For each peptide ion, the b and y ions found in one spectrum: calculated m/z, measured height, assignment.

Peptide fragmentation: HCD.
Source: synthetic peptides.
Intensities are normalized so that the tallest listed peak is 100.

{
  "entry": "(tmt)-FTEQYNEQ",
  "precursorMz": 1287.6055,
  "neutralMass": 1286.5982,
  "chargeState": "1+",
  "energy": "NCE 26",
  "moz": [147.076,377.239,478.286,553.225,607.329,681.284,735.387,898.451,911.374,1012.494,1141.536],
  "intensity": [1,15,15,2,43,2,75,63,3,51,100],
  "label": ["y1","b1","b2","y4","b3","y5","b4","b5","y7","b6","b7"]
}

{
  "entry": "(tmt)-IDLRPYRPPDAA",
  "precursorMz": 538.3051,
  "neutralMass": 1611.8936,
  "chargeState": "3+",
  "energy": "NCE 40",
  "moz": [161.092,343.254,364.237,373.172,412.763,443.725,470.225,494.295,521.775,571.365,626.326,635.831,669.398,789.389,886.442],
  "intensity": [24,69,82,16,4,6,67,24,73,100,12,12,6,16,75],
  "label": ["y2","b1","b4++","y4","b5++","y8++","y5","b6++","y9++","b3","y6","y11++","b9++","y7","y8"]
}

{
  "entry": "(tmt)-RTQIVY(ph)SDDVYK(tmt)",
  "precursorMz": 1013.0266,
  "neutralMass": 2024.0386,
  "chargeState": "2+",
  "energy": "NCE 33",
  "moz": [376.276,386.271,487.319,539.339,615.378,638.407,694.326,728.462,743.861,753.434,825.392,827.530,868.461,1070.560,1157.592,1198.523,1272.619,1297.591,1387.646,1410.676,1486.714,1639.782,1649.777],
  "intensity": [75,35,7,43,26,100,6,15,5,64,3,9,4,5,4,11,38,12,53,15,9,13,11],
  "label": ["y1","b1","b2","y2","b3","y3","b9++","b4","b10++","y4","b11++","b5","y5","b6","b7","y7","b8","y8","b9","y9","b10","y11","b11"]
}

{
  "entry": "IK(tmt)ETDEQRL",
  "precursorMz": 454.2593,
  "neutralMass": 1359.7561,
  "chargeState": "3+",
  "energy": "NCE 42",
  "moz": [132.102,288.203,416.262,471.349,545.304,600.392,615.338,624.343,660.331,761.379,890.421],
  "intensity": [14,23,100,72,85,21,9,26,78,31,17],
  "label": ["y1","y2","y3","b2","y4","b3","b8++","y8++","y5","y6","y7"]
}

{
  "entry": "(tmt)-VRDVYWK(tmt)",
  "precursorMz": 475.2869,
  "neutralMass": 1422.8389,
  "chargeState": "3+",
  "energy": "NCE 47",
  "moz": [243.174,300.687,329.239,350.221,376.276,485.340,562.355,600.367,699.435,725.418,824.487,862.498,939.514],
  "intensity": [24,76,26,6,100,8,61,19,6,15,6,6,5],
  "label": ["b2++","b3++","b1","b4++","y1","b2","y2","b3","b4","y3","y4","b5","y5"]
}

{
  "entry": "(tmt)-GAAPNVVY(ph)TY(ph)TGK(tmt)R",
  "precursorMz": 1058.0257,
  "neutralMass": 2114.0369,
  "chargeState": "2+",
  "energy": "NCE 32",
  "moz": [175.119,287.192,358.229,429.266,532.377,589.398,640.362,690.446,739.430,838.498,843.896,879.415,933.476,970.970,1034.523,1081.528,1277.553,1376.621,1686.786],
  "intensity": [20,11,41,100,4,8,14,7,20,18,20,8,5,10,6,4,7,5,10],
  "label": ["y1","b1","b2","b3","y2","y3","b5","y4","b6","b7","y11++","y12++","y5","b13++","y6","b8","y7","y8","y11"]
}

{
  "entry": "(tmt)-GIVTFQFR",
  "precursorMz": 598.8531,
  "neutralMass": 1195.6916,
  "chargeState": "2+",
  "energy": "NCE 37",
  "moz": [175.119,287.192,322.187,400.276,450.246,499.344,597.314,600.392,698.362,747.460,797.430,875.519,910.515],
  "intensity": [80,36,14,51,6,58,11,100,22,51,32,52,13],
  "label": ["y1","b1","y2","b2","y3","b3","y4","b4","y5","b5","y6","b6","y7"]
}

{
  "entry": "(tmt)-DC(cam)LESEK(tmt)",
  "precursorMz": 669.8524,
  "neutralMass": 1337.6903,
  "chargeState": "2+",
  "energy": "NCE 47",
  "moz": [345.197,376.276,505.228,505.318,592.350,618.312,721.393,747.354,834.386,963.429,994.508],
  "intensity": [100,79,94,17,40,37,18,56,19,11,8],
  "label": ["b1","y1","b2","y2","y3","b3","y4","b4","b5","b6","y6"]
}

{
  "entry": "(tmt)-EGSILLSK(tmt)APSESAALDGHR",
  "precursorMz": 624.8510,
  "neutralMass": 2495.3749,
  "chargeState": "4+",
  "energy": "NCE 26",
  "moz": [369.199,484.226,570.276,597.310,605.794,616.350,643.908,668.347,679.426,729.434,827.939,835.990,879.506,884.481,915.025,950.543,1139.544],
  "intensity": [20,20,30,30,10,40,50,30,100,40,30,20,10,20,10,20,10],
  "label": ["y3","y4","y11++","y5","y12++","b4","b8++","y6","b9++","b5","y14++","b12++","b13++","y15++","b14++","b15++","y11"]
}